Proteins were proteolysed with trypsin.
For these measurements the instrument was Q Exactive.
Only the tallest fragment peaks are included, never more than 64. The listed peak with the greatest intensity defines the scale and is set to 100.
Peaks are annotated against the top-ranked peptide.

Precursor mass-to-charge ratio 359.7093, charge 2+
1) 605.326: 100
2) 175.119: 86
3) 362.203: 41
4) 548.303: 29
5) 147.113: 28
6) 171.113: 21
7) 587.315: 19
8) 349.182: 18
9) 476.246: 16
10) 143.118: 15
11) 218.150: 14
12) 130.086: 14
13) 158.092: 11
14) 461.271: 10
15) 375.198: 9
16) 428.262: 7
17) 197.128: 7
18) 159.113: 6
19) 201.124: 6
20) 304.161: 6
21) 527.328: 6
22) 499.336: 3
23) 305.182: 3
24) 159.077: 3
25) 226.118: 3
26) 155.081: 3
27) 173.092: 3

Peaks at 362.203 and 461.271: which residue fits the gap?
Taking the difference yields 99.068, in agreement with valine (V), residue mass 99.068.

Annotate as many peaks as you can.
y1 +K 147.113 | y2 +A 218.150 | y3 +S 305.182 | y4 +G 362.203 | y5 +V 461.271 | y6 +S 548.303 | y7 +G 605.326 | b2 +LG 171.113 | y1-NH3 130.086 | y2-NH3 201.124 | y4-NH3^2 173.092 | y7-H2O 587.315 | a2 143.118 | internal SA 159.077

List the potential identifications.
LGSVGSAK [99%]

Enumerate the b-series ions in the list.
b2.

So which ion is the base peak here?
m/z 605.326 is due to y7, that is, the last 7 residues (GSVGSAK), charge 1+.

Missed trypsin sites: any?
There are none.

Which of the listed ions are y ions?
y1, y2, y3, y4, y5, y6 and y7.